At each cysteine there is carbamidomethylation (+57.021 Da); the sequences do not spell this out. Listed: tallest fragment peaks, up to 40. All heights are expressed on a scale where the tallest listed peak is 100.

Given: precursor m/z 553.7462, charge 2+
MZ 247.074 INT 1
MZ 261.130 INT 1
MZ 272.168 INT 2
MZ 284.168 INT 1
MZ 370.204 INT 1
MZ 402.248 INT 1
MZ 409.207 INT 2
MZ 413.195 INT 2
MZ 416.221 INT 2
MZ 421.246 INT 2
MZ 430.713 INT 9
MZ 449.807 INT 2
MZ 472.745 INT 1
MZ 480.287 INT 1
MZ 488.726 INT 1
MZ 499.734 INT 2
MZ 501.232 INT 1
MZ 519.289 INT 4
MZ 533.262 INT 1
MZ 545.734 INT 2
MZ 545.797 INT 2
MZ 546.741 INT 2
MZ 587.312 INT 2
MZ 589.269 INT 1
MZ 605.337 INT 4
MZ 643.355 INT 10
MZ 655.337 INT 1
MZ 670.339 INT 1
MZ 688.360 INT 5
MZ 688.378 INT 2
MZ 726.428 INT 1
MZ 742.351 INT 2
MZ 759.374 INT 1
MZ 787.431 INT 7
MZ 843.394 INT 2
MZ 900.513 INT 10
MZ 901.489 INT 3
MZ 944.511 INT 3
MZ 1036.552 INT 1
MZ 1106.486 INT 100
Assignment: MDTDSERPR - strong, 90%
Theoretical neutral mass: 1105.4822 Da; Precursor mass error: -3.9 ppm; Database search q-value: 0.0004; Taxon: Caulobacter vibrioides
Peak assignments: y2 +PR at 272.168, y6 at 759.374, y7(2+) +T at 430.713, b2 +MD at 247.074, y6-NH3 at 742.351, y7-NH3 at 843.394, prec at 1106.486

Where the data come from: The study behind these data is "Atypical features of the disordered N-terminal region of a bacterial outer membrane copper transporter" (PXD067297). Sample: Caulobacter vibrioides NA1000. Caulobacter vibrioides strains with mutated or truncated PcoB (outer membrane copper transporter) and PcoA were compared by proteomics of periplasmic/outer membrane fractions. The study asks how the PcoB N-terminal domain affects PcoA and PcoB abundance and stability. Experimental condition: strain: NA1000; medium: PYE. For digestion, trypsin was used. Recorded on timsTOF Pro.